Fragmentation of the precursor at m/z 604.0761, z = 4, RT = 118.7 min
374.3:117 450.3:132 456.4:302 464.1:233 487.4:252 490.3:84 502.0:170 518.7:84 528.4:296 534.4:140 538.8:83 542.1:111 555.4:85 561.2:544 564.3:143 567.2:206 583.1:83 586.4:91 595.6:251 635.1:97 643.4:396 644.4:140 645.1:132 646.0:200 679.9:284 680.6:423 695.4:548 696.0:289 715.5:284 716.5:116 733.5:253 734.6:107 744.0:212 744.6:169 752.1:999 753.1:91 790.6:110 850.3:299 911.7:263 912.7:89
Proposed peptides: none found

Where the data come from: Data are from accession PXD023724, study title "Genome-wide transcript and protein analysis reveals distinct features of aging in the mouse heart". Species: Mus musculus. Sample details: strain: Diversity Outbred; material: heart; mixed in run: 10 mice of ages 6, 12 and 18 months, both sexes. Proteolysis: trypsin. Instrument: Orbitrap Fusion (fragmentation by CID). Fragment masses are of low resolution, good to about 0.5 m/z.